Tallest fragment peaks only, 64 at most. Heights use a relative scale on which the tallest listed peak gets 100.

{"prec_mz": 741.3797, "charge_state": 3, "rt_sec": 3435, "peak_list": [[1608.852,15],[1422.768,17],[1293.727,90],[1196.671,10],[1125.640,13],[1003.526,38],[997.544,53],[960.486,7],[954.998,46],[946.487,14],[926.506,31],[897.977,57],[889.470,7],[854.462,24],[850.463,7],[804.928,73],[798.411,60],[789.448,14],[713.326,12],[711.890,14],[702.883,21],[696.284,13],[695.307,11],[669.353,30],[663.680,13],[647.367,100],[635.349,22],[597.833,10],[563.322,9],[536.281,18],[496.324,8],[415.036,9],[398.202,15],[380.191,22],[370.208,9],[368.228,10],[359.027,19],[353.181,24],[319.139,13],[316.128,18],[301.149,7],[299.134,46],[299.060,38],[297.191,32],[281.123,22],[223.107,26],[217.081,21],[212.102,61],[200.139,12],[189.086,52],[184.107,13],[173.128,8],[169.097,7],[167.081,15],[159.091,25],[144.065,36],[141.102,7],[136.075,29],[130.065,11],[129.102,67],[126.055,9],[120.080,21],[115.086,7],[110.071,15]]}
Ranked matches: {"DTPNSVWEPAKAKYVFRDV": 0.99}
Modifications: none | Formula: C102H152N26O30 | Precursor mass error: +0.2 ppm | Share of listed intensity explained: 75% | Protein match: Complement C1s subcomponent (C1S, P09871) | Species: Homo sapiens
Annotation:
m/z 120.080: imm. F
m/z 136.075: imm. Y
m/z 141.102: int. PA-28
m/z 159.091: imm. W
m/z 169.097: int. PA
m/z 184.107: int. PN-28
m/z 189.086: a2
m/z 200.139: int. AK
m/z 212.102: int. PN
m/z 217.081: b2
m/z 281.123: int. PNS-18
m/z 297.191: int. PAK
m/z 299.134: int. PNS
m/z 301.149: int. NSV
m/z 316.128: int. WE
m/z 368.228: int. PAKA
m/z 398.202: int. PNSV
m/z 496.324: int. PAKAK
m/z 536.281: y4
m/z 563.322: y9^2
m/z 635.349: y5
m/z 647.367: y11^2
m/z 669.353: y17^3
m/z 702.883: y12-18^2
m/z 711.890: y12^2
m/z 713.326: int. PNSVWE
m/z 798.411: y6
m/z 804.928: y13^2
m/z 854.462: y14^2
m/z 889.470: y15-17^2
m/z 897.977: y15^2
m/z 926.506: y7
m/z 946.487: y16-17^2
m/z 954.998: y16^2
m/z 997.544: y8
m/z 1003.526: y17^2
m/z 1125.640: y9
m/z 1196.671: y10
m/z 1293.727: y11
m/z 1422.768: y12
m/z 1608.852: y13

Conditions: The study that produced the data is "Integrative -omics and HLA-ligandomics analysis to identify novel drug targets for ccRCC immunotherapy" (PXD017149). The sample comes from Homo sapiens. Sample details: material: tumor tissue; clinical group: clear cell renal cell carcinoma; extract: HLA class II peptides (Tü39 and L243 immunoprecipitation). Enzyme field: none; sample not digested. Fragmentation by HCD; spectra measured on LTQ Orbitrap.